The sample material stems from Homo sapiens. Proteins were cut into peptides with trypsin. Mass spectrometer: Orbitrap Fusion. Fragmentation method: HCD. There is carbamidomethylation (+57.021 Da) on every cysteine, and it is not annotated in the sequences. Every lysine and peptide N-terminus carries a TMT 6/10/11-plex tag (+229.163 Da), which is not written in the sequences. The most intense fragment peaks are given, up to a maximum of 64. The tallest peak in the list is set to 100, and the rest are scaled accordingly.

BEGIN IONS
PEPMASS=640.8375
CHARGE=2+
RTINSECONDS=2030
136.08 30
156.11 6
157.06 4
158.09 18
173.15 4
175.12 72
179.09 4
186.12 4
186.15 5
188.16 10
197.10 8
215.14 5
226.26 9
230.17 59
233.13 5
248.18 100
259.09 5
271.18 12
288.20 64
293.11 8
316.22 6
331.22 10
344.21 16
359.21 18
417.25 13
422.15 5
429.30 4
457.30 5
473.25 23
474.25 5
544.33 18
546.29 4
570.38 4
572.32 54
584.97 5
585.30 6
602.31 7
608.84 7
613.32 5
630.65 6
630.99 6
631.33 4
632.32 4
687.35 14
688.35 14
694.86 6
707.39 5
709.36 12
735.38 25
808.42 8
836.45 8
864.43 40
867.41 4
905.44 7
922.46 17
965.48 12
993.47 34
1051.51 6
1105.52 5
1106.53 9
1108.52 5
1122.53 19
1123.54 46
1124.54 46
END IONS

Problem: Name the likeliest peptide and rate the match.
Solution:
  ENVYEELR: 99%

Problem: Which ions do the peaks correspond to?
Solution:
175.12	y1
288.20	y2
417.25	y3
546.29	y4
709.36	y5
808.42	y6
922.46	y7
359.21	b1
473.25	b2
572.32	b3
735.38	b4
864.43	b5
993.47	b6
158.09	y1-NH3
271.18	y2-NH3
905.44	y7-NH3
331.22	a1
544.33	a3
707.39	a4
965.48	a6
632.32	precursor-NH3 2+
259.09	internal-EE
293.11	internal-YE
422.15	internal-YEE
136.08	immonium Y
230.17	intact tag

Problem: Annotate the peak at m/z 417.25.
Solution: What appears at m/z 417.25 is y3, namely the last 3 residues (ELR), charge 1+.

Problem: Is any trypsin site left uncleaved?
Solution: No missed sites.